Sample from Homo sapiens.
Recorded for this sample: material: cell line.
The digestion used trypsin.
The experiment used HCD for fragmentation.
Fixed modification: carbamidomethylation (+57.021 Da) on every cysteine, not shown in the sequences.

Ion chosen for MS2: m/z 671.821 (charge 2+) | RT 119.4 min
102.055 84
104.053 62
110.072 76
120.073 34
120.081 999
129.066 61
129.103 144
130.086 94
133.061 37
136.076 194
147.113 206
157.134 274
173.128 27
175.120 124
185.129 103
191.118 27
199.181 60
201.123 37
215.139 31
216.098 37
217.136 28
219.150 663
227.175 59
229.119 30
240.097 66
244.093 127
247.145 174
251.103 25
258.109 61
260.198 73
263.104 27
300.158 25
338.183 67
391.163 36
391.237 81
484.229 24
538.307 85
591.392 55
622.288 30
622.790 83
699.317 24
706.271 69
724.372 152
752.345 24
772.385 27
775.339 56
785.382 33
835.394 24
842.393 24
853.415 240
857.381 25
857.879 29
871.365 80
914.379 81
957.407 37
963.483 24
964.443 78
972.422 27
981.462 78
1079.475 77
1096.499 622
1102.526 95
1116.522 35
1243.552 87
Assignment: VFN(deam)QEGEFMLK [probable, 95%]
Modifications: deamidation on N3
Formula: C61H91N13O19S
Calculated monoisotopic mass: 1341.6275 Da
Explained intensity: 66%
Measured neutral mass: 1341.627 Da
Explained peaks:
102.06: Imm-E
104.05: Imm-M
120.08: Imm-F
129.10: y1-H2O
130.09: y1-NH3
147.11: y1
216.10: int. N(deam)Q-CO
219.15: a2
240.10: int. QE-H2O
244.09: int. N(deam)Q
247.15: b2
258.11: int. QE
260.20: y2
263.10: int. FN(deam)
391.16: int. FN(deam)Q
391.24: y3
538.31: y4
622.29: y10²⁺
724.37: y6
835.39: y7-H2O
853.42: y7
964.44: y8-NH3
981.46: y8
1079.48: y9-NH3
1096.50: y9